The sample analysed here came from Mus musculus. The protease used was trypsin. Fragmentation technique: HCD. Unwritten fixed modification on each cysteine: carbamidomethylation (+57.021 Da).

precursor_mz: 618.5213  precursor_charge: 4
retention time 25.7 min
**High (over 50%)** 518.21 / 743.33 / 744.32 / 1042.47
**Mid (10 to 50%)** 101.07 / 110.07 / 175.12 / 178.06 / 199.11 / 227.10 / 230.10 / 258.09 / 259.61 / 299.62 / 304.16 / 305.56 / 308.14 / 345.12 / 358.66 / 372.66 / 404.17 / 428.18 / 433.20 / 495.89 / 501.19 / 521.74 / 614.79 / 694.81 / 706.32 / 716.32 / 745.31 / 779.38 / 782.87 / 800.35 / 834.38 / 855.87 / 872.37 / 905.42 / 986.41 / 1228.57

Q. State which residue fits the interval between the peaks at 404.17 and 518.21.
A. The step is 114.04; asparagine (N) has residue mass 114.04 and matches it.

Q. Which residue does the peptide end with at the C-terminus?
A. R, that is, arginine.

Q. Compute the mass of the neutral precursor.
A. That works out to 2470.056 Da: (m/z − 1.00728) × 4.

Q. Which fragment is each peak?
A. 101.07 (immonium Q); 110.07 (immonium H); 175.12 (y1); 199.11 (int(PE-CO)); 227.10 (int(PE)); 230.10 (int(PC-CO)); 258.09 (int(PC)); 259.61 (b4(2+)); 299.62 (b5-NH3(2+)); 304.16 (y2); 308.14 (b5(2+)); 345.12 (int(PCS)); 372.66 (b6(2+)); 404.17 (b3); 428.18 (b7-NH3(2+)); 433.20 (y3); 495.89 (y12(3+)); 501.19 (b4-NH3); 518.21 (b4); 521.74 (y8(2+)); 614.79 (y10(2+)); 694.81 (y11(2+)); 706.32 (y5); 743.33 (y12(2+)); 800.35 (y13(2+)); 834.38 (y6); 855.87 (y14-NH3(2+)); 872.37 (b7); 905.42 (y7); 986.41 (b8); 1042.47 (y8); 1228.57 (y10)

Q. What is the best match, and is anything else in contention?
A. SCRNPEQNPCSVHAQCIEER
Conf.: firm, 99%

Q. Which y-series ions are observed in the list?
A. y1, y2, y3, y5, y6, y7, y8, y10, y11, y12 and y13.

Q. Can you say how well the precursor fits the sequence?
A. By calculation the m/z is 618.5207, which means an error of +1.0 ppm.